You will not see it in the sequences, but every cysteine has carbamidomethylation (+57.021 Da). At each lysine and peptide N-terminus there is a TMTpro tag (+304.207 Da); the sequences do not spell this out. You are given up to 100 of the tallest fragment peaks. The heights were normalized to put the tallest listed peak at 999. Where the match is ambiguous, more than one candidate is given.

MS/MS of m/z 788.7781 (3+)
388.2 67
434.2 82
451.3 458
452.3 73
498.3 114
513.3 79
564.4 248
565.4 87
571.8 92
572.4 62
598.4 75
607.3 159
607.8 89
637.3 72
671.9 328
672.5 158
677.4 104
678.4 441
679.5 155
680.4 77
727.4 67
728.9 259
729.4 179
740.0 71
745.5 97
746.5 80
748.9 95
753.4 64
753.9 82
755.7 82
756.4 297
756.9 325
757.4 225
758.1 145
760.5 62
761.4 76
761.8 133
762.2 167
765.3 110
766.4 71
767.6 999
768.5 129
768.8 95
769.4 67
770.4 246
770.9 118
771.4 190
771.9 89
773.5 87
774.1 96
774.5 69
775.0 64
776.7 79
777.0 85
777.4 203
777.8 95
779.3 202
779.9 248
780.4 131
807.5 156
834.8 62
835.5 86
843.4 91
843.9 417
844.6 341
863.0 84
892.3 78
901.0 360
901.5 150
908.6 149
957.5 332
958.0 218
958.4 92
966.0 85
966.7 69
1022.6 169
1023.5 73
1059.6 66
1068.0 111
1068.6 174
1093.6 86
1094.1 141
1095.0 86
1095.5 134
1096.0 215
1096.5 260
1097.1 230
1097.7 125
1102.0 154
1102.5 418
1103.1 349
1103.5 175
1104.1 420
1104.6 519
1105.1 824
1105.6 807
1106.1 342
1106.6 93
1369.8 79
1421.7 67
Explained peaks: 451.3 [y1], 564.4 [y2], 678.4 [y3], 807.5 [y4], 908.6 [y5], 1022.6 [y6], 1369.8 [y9], 966.0 [y11++], 434.2 [b1], 498.3 [b3++], 571.8 [b4++], 607.3 [b5++], 671.9 [b6++], 728.9 [b7++], 779.9 [b8++], 843.9 [b9++], 901.0 [b10++], 957.5 [b11++], 452.3 [y1 M+1], 565.4 [y2 M+1], 679.5 [y3 M+1], 1023.5 [y6 M+1]
First choice: EKEFAENTENLK
Conf.: 0.99
PTMs: only the fixed ones
Molecular formula: C86[13C]21H173N19[15N]6O33
Precursor mass error: -1.2 ppm
Cleavages seen: 10 of 11
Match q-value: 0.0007
Taxon: Homo sapiens
Neutral mass: 2363.312 Da

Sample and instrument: Taxon: Homo sapiens. Ramos cells treated with competitors (50 µM, 3 h) then alkyne probes (10 µM, 1 h); lysate click-conjugated to biotin-azide, streptavidin-enriched, on-bead trypsin digest, TMT labelled, fractionated; C18 nanoLC, Orbitrap MS3-based TMT quantification. Conditions of this sample: strain: Ramos; material: cells; extract: streptavidin enrichment of probe-labelled proteins (protein-directed ABPP); method: TMT multiplex, MS3, Orbitrap; multiplexed conditions: DMSO or competitors FWG-1A, FWG-1B, FWG-2A, FWG-2B (50 µM, 3 h) followed by alkyne probes FWG-3A, FWG-3B, FWG-4A, FWG-4B (10 µM, 1 h); fraction: 06. Proteolysis was carried out with trypsin. MS2 fragmentation method: CID. Expect fragment mass errors of up to 0.5 m/z.